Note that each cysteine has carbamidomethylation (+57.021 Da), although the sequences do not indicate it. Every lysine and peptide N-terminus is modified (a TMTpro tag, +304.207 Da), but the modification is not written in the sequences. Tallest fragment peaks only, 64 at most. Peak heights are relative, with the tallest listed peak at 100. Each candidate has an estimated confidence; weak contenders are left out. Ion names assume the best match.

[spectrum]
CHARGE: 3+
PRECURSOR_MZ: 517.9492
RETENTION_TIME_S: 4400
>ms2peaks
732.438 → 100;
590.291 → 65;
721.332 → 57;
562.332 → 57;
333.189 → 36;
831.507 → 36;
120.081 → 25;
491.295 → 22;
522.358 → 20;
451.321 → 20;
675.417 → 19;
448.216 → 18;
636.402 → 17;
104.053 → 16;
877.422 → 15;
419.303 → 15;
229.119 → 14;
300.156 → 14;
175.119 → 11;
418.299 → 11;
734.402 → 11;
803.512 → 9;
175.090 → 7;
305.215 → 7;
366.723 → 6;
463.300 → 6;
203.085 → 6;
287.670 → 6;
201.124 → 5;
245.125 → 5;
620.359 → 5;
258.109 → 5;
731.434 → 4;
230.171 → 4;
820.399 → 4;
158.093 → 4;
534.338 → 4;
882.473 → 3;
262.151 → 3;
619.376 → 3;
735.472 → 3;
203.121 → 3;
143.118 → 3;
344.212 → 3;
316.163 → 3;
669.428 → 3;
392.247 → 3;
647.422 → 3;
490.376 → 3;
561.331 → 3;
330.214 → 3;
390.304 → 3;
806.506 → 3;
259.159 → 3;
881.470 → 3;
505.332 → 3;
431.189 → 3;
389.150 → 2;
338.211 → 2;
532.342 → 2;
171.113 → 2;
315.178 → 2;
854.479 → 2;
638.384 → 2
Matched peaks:
y1 175.119
y2 262.151
y3 333.189
y4 448.216
y6 590.291
y7 721.332
y8 820.399
y9 877.422
b1 491.295
b2 562.332
b3 675.417
b4 732.438
b5 831.507
y1-NH3 158.093
y2-NH3 245.125
y3-H2O 315.178
y3-NH3 316.163
y4-NH3 431.189
a1 463.300
a2 534.338
a3 647.422
a5 803.512
internal-LG-CO 143.118
internal-LG 171.113
internal-MA-CO 175.090
internal-MA 203.085
internal-AAD 258.109
internal-MAAD 389.150
imm(M) 104.053
whole tag 305.215
Assignment: WALGVMAADASR
Certainty: 99%
Competing matches: none close
Modified residues: only the fixed ones
Molecular formula: C62[13C]7H111N17[15N]2O19S
Monoisotopic mass: 1550.8200 Da
Error: +3.7 ppm
Share of listed intensity explained: 70%
Bond coverage: 10 of 11
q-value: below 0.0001
Source protein: Tripartite motif-containing protein 72 (Trim72, Q1XH17)
Organism: Mus musculus
Precursor neutral mass: 1550.826 Da

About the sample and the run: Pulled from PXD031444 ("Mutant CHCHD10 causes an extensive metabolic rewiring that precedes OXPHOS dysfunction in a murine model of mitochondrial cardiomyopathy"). Taxon: Mus musculus. Sample conditions: material: heart. The proteins had been digested by trypsin. MS/MS on Orbitrap Fusion Lumos, fragmentation by HCD.